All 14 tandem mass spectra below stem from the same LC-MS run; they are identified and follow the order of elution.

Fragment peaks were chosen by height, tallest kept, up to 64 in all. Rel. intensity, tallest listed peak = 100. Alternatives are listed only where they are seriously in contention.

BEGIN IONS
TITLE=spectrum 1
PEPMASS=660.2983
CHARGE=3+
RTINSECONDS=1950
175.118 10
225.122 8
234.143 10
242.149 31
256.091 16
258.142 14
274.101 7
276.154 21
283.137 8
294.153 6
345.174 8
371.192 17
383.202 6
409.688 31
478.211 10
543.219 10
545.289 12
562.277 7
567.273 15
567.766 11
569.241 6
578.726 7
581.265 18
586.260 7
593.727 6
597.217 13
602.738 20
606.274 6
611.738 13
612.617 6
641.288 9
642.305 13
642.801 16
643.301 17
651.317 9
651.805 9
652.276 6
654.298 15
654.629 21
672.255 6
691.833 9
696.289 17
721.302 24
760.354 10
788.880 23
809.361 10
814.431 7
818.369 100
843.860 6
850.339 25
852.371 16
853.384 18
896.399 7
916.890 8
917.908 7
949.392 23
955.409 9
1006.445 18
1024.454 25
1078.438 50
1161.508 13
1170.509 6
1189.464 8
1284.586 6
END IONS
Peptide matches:
1. GSEEGHVLSQHPGQMEEK (secure)
Calculated mass: 1977.8851 Da; Intensity explained: 61%; Bond coverage: 14 of 17; Observed mass: 1977.873 Da; Residues the ladder does not order: G13-E16
Peaks accounted for:
276.15: y2
721.30: y6
818.37: y7
409.69: y7++
955.41: y8
478.21: y8++
1170.51: y10
642.31: y11++
691.83: y12++
760.35: y13++
788.88: y14++
853.38: y15++
917.91: y16++
641.29: y17+++
274.10: b3
597.22: b6
696.29: b7
809.36: b8
896.40: b9
1024.45: b10
1161.51: b11
581.27: b11++
852.37: b16++
916.89: b17++
258.14: y2-H2O
256.09: b3-H2O
1006.45: b10-H2O
843.86: b16-NH3++
654.30: precursor-H2O+++
654.63: precursor-NH3+++
283.14: internal-PGQ
294.15: internal-GHV
543.22: internal-PGQME
642.80: y11++ 13C
643.30: y11++ 13C2

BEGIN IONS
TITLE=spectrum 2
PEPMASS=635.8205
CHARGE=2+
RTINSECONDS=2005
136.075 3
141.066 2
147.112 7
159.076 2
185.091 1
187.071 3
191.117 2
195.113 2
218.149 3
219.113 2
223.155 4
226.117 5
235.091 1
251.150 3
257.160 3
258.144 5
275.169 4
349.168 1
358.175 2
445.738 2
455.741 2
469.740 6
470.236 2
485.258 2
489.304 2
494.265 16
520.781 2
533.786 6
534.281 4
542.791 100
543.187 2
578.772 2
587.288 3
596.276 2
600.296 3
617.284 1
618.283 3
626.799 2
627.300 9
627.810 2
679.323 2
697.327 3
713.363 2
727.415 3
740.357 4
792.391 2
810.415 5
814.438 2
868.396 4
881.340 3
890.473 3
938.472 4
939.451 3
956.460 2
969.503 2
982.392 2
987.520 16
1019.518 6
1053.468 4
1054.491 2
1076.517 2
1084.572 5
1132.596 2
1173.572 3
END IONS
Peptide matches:
1. ADPPYTHTIQK (secure)
Calculated mass: 1269.6354 Da; Intensity explained: 67%; Bond coverage: 8 of 10; Observed mass: 1269.626 Da; Residues the ladder does not order: T6-H7, T8-I9
Peaks accounted for:
147.11: y1
275.17: y2
489.30: y4
727.42: y6
890.47: y7
445.74: y7++
987.52: y8
494.27: y8++
1084.57: y9
542.79: y9++
600.30: y10++
187.07: b2
257.16: y2-H2O
258.14: y2-NH3
969.50: y8-H2O
485.26: y8-H2O++
533.79: y9-H2O++
534.28: y9-NH3++
159.08: a2
627.30: precursor-NH3++
195.11: internal-PP
358.18: internal-PPY
596.28: internal-PPYTH
697.33: internal-PPYTHT
713.36: internal-PYTHTI
136.08: imm. Y

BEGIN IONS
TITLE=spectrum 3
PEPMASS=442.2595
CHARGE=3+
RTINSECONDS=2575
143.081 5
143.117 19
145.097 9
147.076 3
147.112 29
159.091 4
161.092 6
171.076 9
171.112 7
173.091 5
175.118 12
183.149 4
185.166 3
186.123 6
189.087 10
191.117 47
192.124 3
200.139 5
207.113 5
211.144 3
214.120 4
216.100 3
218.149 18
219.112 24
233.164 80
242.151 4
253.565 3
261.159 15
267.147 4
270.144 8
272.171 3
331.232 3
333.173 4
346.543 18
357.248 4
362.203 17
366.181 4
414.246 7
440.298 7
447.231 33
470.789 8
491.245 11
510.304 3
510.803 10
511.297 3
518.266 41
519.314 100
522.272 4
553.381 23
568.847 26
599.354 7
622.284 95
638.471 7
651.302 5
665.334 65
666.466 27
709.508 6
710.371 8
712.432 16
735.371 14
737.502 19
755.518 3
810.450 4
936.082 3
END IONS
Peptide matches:
1. STVPLTQRPGIR (probable)
Calculated mass: 1323.7623 Da; Intensity explained: 24%; Bond coverage: 5 of 11; Protein: L antigen family member 3 (Lage3, A0A3L7H393); Observed mass: 1323.757 Da; Residues the ladder does not order: S1-T2, T6-I11
Peaks accounted for:
175.12: y1
414.25: y7++
470.79: y8++
519.31: y9++
346.54: y9+++
568.85: y10++
189.09: b2
810.45: y7-NH3
510.30: y9-H2O++
510.80: y9-NH3++
171.08: b2-H2O
270.14: b3-H2O
710.37: b7-NH3
161.09: a2
Probable second peptide in the scan: AFFAGSQR, charge 2, m/z 442.22; its peaks: b2 219.11, b3 366.18, y4 447.23, y5 518.27, y6 665.33

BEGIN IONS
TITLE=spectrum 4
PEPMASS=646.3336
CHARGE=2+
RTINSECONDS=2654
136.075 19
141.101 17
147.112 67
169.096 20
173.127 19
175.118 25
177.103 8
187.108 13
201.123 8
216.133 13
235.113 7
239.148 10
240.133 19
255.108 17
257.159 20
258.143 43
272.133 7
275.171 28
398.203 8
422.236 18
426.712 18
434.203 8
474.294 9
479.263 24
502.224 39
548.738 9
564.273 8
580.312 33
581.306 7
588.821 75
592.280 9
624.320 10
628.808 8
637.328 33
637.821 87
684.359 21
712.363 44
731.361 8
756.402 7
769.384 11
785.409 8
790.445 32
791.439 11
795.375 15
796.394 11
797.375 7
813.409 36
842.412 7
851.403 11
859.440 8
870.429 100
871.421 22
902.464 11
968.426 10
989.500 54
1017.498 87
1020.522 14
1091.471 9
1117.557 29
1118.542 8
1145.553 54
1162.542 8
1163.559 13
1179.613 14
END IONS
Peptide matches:
1. DRTEPITGFQK (secure)
Calculated mass: 1290.6568 Da; Intensity explained: 69%; Bond coverage: 8 of 10; Observed mass: 1290.653 Da; Residues the ladder does not order: T3-E4, P5-I6
Peaks accounted for:
147.11: y1
275.17: y2
422.24: y3
479.26: y4
580.31: y5
790.45: y7
588.82: y10++
272.13: b2
502.22: b4
712.36: b6
813.41: b7
870.43: b8
1017.50: b9
1145.55: b10
257.16: y2-H2O
258.14: y2-NH3
902.46: y8-NH3
255.11: b2-NH3
398.20: b7-H2O++
426.71: b8-H2O++
564.27: b10-H2O++
785.41: a7
989.50: a9
1117.56: a10
637.33: precursor-H2O++
637.82: precursor-NH3++
434.20: internal-TGFQ

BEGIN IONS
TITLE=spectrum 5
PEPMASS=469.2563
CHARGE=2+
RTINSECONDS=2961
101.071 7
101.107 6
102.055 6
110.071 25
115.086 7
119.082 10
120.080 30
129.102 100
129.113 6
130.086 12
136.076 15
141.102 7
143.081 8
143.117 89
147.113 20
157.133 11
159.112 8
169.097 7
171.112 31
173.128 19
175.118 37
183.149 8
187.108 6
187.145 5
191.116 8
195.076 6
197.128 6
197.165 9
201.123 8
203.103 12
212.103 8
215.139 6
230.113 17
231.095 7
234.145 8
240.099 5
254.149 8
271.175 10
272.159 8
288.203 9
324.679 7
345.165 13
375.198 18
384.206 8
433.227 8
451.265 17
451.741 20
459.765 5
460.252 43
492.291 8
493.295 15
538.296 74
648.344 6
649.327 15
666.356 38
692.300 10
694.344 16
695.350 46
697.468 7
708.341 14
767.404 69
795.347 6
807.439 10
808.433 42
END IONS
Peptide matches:
1. GLTQSYLR (secure)
Calculated mass: 936.5029 Da; Intensity explained: 49%; Bond coverage: 6 of 7; Observed mass: 936.498 Da; Residues the ladder does not order: G1-L2
Peaks accounted for:
175.12: y1
288.20: y2
451.27: y3
538.30: y4
666.36: y5
767.40: y6
384.21: y6++
171.11: b2
272.16: b3
271.18: y2-NH3
648.34: y5-H2O
649.33: y5-NH3
324.68: y5-H2O++
375.20: y6-H2O++
254.15: b3-H2O
143.12: a2
460.25: precursor-H2O++
187.15: internal-LT-CO
197.13: internal-LT-H2O
212.10: internal-TQ-H2O
215.14: internal-LT
230.11: internal-TQ
101.07: imm. Q
129.11: imm. R
136.08: imm. Y

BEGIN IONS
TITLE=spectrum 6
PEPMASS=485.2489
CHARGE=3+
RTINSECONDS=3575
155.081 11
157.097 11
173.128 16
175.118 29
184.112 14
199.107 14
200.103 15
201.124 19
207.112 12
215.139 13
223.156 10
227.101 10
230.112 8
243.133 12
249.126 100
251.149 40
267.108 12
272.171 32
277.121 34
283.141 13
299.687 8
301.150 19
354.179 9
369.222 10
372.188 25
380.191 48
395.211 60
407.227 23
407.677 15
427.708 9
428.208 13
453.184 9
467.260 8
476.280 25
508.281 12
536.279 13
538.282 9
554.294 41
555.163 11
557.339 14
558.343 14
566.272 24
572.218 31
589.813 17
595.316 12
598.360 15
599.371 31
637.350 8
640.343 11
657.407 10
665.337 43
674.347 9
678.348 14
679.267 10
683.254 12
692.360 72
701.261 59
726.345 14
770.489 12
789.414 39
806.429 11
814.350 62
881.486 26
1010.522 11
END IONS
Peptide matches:
1. IHEWVPPSTPYK (probable)
Calculated mass: 1452.7402 Da; Intensity explained: 29%; Bond coverage: 8 of 11; Protein: NADH dehydrogenase [ubiquinone] 1 alpha subcomplex subunit 12 (Ndufa12, A0A8C2N3G4); Observed mass: 1452.725 Da; Residues the ladder does not order: I1-H2, P10-K12
Peaks accounted for:
407.23: y3
508.28: y4
595.32: y5
692.36: y6
789.41: y7
395.21: y7++
251.15: b2
380.19: b3
566.27: b4
665.34: b5
674.35: y6-H2O
223.16: a2
453.18: internal-HEW

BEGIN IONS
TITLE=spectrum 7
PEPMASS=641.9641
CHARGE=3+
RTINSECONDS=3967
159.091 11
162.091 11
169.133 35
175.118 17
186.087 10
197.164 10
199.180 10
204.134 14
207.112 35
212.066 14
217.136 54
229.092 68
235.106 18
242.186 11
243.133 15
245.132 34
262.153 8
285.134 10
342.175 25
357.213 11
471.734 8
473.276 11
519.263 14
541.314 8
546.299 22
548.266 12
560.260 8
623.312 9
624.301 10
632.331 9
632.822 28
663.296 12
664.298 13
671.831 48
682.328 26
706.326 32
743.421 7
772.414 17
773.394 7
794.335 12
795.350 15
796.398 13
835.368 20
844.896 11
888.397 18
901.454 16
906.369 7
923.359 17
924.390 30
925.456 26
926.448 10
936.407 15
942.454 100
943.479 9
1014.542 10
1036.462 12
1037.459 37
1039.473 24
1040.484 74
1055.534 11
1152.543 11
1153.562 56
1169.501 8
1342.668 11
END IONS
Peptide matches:
1. FHQFLVSETEC[Carbamidomethyl]GNISR (probable)
Calculated mass: 1922.8945 Da; Intensity explained: 12%; Bond coverage: 9 of 15; Protein: tRNA (cytosine(34)-C(5))-methyltransferase (Nsun2, A0A8C2LF44); Observed mass: 1922.870 Da; Residues the ladder does not order: F1-H2, Q3-F4, L5-V6, S7-E8, G12-I14
Peaks accounted for:
175.12: y1
262.15: y2
546.30: y5
706.33: y6
835.37: y7
936.41: y8
285.13: b2
560.26: b4
772.41: b6
Probable second peptide in the scan: LMIEMDGTENK, charge 2, m/z 640.79; its peaks: b2 245.13, y5 548.27, y6 663.30, y7 794.34, y9 1036.46

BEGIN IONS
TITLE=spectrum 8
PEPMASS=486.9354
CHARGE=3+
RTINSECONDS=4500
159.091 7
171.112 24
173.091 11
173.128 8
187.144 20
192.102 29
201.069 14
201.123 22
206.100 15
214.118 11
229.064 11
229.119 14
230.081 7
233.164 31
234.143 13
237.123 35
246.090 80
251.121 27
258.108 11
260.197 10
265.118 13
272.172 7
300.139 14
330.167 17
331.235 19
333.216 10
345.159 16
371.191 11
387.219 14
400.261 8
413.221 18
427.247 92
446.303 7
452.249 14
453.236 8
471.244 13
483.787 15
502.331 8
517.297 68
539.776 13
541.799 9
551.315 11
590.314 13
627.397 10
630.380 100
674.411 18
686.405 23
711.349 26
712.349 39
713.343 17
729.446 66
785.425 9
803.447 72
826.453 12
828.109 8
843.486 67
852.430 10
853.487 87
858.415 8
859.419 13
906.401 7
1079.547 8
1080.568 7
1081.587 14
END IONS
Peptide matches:
1. YTIDIPENLKPR (secure)
Calculated mass: 1457.7878 Da; Intensity explained: 20%; Bond coverage: 7 of 11; Observed mass: 1457.784 Da; Residues the ladder does not order: Y1-T2, P6-E7, N8-L9, P11-R12
Peaks accounted for:
272.17: y2
400.26: y3
627.40: y5
853.49: y7
427.25: y7++
483.79: y8++
1081.59: y9
265.12: b2
237.12: a2
Probable second peptide in the scan: MNVLADALK, charge 2, m/z 487.77; its peaks: b2 246.09, y2 260.20, y3 331.24, b3 345.16, y5 517.30, y6 630.38, y7 729.45, y8 843.49

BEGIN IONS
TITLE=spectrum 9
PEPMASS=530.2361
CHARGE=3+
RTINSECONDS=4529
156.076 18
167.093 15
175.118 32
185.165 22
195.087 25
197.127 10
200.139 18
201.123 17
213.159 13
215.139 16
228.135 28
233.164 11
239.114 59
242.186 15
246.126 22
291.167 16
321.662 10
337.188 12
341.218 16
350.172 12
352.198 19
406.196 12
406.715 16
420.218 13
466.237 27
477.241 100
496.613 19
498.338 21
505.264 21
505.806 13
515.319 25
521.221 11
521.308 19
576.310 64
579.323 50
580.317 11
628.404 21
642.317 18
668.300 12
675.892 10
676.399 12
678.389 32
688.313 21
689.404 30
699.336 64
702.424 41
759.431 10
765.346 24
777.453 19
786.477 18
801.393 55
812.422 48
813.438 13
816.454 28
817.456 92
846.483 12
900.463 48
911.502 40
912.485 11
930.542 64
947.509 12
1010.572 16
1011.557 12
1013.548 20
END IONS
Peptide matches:
1. TSGPGELGLEDDENR (probable)
Calculated mass: 1587.7013 Da; Intensity explained: 10%; Bond coverage: 4 of 14; Protein: Shadow of prion protein (Sprn, A0A8C2LC16); Observed mass: 1587.686 Da; Residues the ladder does not order: T1-L7, E10-N14
Peaks accounted for:
175.12: y1
642.32: b7
699.34: b8
812.42: b9

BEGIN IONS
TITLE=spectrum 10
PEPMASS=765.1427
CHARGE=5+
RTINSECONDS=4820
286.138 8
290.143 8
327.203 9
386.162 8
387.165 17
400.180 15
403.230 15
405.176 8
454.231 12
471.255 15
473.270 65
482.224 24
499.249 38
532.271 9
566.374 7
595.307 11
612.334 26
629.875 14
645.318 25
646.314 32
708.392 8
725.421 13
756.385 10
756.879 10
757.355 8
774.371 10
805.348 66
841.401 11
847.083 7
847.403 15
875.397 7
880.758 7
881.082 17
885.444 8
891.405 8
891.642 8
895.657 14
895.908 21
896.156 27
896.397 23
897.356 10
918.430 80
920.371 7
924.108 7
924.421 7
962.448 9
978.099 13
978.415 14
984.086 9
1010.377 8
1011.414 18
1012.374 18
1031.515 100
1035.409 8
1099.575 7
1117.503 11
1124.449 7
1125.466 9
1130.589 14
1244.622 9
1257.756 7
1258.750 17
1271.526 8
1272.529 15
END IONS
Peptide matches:
1. ELNSNHDGADETSEKEQQEAIEHIDEVQNEIDR (probable)
Calculated mass: 3820.6896 Da; Intensity explained: 17%; Bond coverage: 8 of 32; Protein: Protein SET (Set, A0A8C2LDK5); Observed mass: 3820.677 Da; Residues the ladder does not order: E1-E11, S13-I24, D25-V27, D32-R33
Peaks accounted for:
290.14: y2
403.23: y3
532.27: y4
646.31: y5
774.37: y6
1117.50: y9
847.08: y21+++
880.76: y22+++
757.36: y6-NH3
920.37: b9-H2O
1035.41: b10-H2O
805.35: b15-H2O++
Probable second peptide in the scan: GDINVLLC[Carbamidomethyl]GDPGTAK, charge 2, m/z 765.38; its peaks: b3 286.14, b4 400.18, y5 473.27, b5 499.25, b6 612.33, y7 645.32, b7 725.42, b8 885.44, y9 918.43, y10 1031.52, y11 1130.59, y12 1244.62

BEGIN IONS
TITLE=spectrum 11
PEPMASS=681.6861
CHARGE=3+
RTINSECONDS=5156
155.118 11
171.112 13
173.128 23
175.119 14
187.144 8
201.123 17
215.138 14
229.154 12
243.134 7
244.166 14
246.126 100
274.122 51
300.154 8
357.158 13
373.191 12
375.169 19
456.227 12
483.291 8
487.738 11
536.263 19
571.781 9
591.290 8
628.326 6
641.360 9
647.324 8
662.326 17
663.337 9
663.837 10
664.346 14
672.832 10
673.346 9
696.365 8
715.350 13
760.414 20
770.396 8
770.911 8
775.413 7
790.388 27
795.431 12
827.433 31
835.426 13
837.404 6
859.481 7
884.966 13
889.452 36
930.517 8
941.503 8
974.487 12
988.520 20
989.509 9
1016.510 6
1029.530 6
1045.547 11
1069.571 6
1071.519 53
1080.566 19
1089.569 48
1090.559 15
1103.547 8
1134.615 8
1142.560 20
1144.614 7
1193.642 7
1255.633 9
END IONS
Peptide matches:
1. LEKEIDVLEFGESAPAAPK (probable)
Calculated mass: 2042.0572 Da; Intensity explained: 14%; Bond coverage: 8 of 18; Observed mass: 2042.036 Da; Residues the ladder does not order: L1-E2, K3-L8, S13-A14, P15-A17, P18-K19
Peaks accounted for:
244.17: y2
483.29: y5
641.36: y7
770.40: y8
827.43: y9
974.49: y10
1103.55: y11
243.13: b2
1069.57: b9
1255.63: b11-H2O
628.33: b11-H2O++
215.14: a2
Probable second peptide in the scan: C[Carbamidomethyl]LVETLALAPHEEYIQR, charge 3, m/z 681.35; its peaks: y1 175.12, b2 274.12, b3 373.19, y6 837.40, y8 1071.52, y9 1142.56

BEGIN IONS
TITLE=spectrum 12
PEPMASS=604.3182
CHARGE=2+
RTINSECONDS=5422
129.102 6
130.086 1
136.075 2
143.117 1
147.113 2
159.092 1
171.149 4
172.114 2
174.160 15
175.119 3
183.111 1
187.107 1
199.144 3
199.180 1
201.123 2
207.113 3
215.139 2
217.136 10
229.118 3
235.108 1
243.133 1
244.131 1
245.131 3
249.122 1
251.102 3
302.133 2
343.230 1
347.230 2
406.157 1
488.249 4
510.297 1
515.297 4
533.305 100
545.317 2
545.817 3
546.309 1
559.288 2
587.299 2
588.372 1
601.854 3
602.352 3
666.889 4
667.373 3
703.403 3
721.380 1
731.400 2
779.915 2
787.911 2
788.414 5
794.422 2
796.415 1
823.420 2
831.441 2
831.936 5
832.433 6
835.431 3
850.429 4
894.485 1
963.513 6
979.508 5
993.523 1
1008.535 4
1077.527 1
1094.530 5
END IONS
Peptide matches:
1. IDFEDIQSLK (probable)
Calculated mass: 1206.6132 Da; Intensity explained: 14%; Bond coverage: 7 of 9; Observed mass: 1206.622 Da; Residues the ladder does not order: I6-Q7, S8-L9
Peaks accounted for:
147.11: y1
347.23: y3
588.37: y5
703.40: y6
832.43: y7
979.51: y8
1094.53: y9
229.12: b2
129.10: y1-H2O
130.09: y1-NH3
1077.53: y9-NH3
201.12: a2

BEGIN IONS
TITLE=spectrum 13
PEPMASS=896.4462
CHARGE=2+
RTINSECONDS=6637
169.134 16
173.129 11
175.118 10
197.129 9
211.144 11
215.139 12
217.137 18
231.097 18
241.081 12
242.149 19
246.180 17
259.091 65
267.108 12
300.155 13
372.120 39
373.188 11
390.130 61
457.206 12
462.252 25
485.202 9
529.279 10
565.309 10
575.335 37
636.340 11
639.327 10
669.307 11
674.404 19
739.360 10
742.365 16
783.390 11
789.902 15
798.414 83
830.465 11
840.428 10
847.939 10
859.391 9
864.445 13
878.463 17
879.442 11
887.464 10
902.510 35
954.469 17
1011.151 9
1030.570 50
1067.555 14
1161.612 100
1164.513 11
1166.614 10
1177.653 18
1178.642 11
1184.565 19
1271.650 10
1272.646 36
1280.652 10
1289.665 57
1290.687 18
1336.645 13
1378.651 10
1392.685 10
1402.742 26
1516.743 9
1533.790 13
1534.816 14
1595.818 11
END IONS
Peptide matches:
1. EEMLQMQDIVLSEVK (secure)
Calculated mass: 1790.8794 Da; Intensity explained: 52%; Bond coverage: 10 of 14; Protein: DNA polymerase (Polb, G3HHH7); Observed mass: 1790.878 Da; Residues the ladder does not order: D8-I9, S12-E13, V14-K15
Peaks accounted for:
246.18: y2
462.25: y4
575.34: y5
674.40: y6
902.51: y8
1030.57: y9
1161.61: y10
1289.67: y11
1402.74: y12
1533.79: y13
259.09: b2
390.13: b3
1271.65: y11-H2O
1272.65: y11-NH3
241.08: b2-H2O
372.12: b3-H2O
485.20: b4-H2O
231.10: a2
242.15: internal-LQ
373.19: internal-MLQ

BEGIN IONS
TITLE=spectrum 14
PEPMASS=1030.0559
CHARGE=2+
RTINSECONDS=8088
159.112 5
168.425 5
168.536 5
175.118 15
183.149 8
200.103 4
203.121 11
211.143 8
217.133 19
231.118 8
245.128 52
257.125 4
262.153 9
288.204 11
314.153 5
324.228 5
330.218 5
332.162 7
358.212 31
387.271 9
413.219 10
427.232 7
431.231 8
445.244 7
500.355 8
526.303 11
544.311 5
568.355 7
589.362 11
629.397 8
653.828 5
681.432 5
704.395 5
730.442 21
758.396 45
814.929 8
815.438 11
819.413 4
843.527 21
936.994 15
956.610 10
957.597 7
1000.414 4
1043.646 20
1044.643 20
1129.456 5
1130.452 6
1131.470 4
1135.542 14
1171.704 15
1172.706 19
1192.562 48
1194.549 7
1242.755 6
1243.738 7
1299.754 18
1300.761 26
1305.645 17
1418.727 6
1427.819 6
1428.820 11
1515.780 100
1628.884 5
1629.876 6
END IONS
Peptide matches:
1. SVPFLPLLGGC[Carbamidomethyl]VDDTILSR (probable)
Calculated mass: 2058.0820 Da; Intensity explained: 56%; Bond coverage: 12 of 18; Observed mass: 2058.097 Da; Residues the ladder does not order: S1-V2, P3-F4, G10-V12, T15-L17
Peaks accounted for:
175.12: y1
262.15: y2
589.36: y5
704.40: y6
819.41: y7
1135.54: y10
1192.56: y11
1305.65: y12
1418.73: y13
1515.78: y14
758.40: y14++
1628.88: y15
814.93: y15++
936.99: y17++
431.23: b4
544.31: b5
245.13: y2-NH3
358.21: y3-NH3
413.22: b4-H2O
526.30: b5-H2O
159.11: a2
183.15: internal-LP-CO
211.14: internal-LP
324.23: internal-LPL
681.43: internal-PFLPLL
815.44: y15++ 13C
1629.88: y15 13C

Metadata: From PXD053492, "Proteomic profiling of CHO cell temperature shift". Material from Cricetulus griseus was analysed. The peptides come from proteins digested with trypsin. Recorded with HCD fragmentation (instrument: Orbitrap Eclipse).